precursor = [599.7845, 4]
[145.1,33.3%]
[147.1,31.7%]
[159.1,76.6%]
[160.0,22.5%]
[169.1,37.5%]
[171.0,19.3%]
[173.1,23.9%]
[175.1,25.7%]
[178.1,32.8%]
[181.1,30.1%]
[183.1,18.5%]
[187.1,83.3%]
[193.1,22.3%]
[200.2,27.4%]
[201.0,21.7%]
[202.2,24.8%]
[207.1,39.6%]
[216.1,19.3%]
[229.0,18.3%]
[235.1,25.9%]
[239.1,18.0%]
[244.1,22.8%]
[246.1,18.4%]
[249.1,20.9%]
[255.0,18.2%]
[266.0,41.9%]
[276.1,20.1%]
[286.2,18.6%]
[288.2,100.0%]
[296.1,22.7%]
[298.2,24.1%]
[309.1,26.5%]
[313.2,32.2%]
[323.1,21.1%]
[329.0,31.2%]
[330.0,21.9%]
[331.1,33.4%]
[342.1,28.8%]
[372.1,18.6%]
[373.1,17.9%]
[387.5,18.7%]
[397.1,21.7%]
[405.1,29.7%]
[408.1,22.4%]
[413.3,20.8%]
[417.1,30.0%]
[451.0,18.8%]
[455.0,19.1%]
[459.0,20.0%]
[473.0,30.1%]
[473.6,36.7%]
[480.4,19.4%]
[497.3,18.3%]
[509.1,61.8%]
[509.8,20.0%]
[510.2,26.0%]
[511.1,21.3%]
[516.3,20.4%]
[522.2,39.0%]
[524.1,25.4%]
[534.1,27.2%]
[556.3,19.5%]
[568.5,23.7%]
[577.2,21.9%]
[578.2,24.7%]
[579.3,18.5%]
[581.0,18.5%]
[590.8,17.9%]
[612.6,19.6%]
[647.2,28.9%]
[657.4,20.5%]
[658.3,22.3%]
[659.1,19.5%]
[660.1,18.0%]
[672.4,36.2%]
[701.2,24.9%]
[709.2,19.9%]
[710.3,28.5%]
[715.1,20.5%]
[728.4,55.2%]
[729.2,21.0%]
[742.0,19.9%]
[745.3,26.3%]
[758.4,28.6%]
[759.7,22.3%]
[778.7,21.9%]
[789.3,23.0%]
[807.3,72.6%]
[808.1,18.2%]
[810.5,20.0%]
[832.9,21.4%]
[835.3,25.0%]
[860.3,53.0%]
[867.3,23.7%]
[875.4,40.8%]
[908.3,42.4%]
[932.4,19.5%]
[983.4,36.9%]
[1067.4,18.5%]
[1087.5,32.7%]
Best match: [Carbamidomethyl]-AHVDDHTLASSNTDFAFSLYK
Est. probability: 0.45
Other contenders: AH[Carbamidomethyl]VDDHTLASSNTDFAFSLYK (confidence 0.30)
The fragments leave the site open.
Assigned peaks, taking the likeliest candidate:
  147.1 y1
  657.4 y5
  728.4 y6
  875.4 y7
  832.9 y15²⁺
  266.0 b2
  183.1 b3²⁺
  298.2 b5²⁺
  473.6 b8²⁺
  509.1 b9²⁺
  710.3 y6-H2O
  577.2 b5-H2O
  729.2 y6 M+1

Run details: enzyme=trypsin. The spectra were recorded with HCD fragmentation. Expect fragment mass errors of up to 0.5 m/z.